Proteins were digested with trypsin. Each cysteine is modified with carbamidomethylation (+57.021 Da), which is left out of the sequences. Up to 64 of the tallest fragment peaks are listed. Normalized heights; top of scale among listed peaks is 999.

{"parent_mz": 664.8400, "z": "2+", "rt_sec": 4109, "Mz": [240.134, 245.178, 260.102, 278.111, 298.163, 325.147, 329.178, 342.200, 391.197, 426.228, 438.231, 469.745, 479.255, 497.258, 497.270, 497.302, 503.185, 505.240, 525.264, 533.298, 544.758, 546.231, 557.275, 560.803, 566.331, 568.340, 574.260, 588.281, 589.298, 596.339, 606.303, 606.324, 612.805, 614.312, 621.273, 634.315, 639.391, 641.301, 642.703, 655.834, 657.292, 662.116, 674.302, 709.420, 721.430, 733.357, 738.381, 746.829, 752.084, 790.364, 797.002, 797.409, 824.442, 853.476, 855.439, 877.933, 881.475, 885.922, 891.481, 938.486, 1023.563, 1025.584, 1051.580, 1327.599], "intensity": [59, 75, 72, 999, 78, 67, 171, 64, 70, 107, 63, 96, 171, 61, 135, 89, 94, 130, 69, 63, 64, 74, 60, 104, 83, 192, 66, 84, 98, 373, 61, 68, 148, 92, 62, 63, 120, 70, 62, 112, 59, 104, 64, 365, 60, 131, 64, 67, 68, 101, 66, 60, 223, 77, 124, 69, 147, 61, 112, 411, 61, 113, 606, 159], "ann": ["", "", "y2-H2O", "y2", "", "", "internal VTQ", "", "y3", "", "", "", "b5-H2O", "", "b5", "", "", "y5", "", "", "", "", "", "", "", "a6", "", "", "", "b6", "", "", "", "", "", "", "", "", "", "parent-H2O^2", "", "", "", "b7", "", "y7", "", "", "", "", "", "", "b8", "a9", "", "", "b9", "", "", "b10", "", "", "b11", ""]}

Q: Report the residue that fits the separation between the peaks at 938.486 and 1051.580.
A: Peak-to-peak difference 113.094; matches leucine or isoleucine (L/I), residue mass 113.084.

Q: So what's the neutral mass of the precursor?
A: The calculation (m/z − 1.00728) × 2 returns 1327.665 Da.

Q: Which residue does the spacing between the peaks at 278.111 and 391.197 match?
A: The peaks are 113.086 apart, matching leucine or isoleucine (L/I) with residue mass 113.084.

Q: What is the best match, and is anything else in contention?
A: APVTQVLDGGLCV
Confidence: high, 99%

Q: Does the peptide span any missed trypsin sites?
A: Missed cleavages: none.

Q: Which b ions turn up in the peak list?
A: b5, b6, b7, b8, b9, b10 and b11.

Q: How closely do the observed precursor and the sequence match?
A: By calculation the m/z is 664.8476, which means an error of -11.4 ppm.

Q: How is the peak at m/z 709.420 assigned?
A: The signal at m/z 709.420 corresponds to b7, namely the first 7 residues (APVTQVL), charge 1+.